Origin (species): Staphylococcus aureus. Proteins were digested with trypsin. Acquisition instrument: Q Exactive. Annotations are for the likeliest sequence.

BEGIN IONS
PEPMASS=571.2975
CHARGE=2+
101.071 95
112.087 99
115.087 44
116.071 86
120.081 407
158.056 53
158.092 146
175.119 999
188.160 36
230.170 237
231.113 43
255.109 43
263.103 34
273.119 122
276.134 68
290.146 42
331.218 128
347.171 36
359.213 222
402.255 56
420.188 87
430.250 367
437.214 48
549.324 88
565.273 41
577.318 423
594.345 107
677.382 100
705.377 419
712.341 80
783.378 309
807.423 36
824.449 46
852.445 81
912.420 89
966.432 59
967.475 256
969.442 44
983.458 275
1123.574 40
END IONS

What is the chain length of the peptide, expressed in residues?
Its length is 7 residues.

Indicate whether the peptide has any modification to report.
Yes, namely a TMT 6/10/11-plex tag on the N-terminus.

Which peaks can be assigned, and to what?
175.119 = y1, 290.146 = y2, 437.214 = y3, 565.273 = y4, 712.341 = y5, 783.378 = y6, 359.213 = b1, 430.250 = b2, 577.318 = b3, 705.377 = b4, 852.445 = b5, 967.475 = b6, 158.092 = y1-NH3, 273.119 = y2-NH3, 420.188 = y3-NH3, 331.218 = a1, 402.255 = a2, 549.324 = a3, 677.382 = a4, 824.449 = a5, 263.103 = int(FD), 276.134 = int(FQ), 347.171 = int(AFQ), 101.071 = Imm-Q, 112.087 = Imm-R-NH3, 120.081 = Imm-F, 230.170 = tag ion

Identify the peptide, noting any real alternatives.
[+229.1629]-EAFQFDR - high, 99%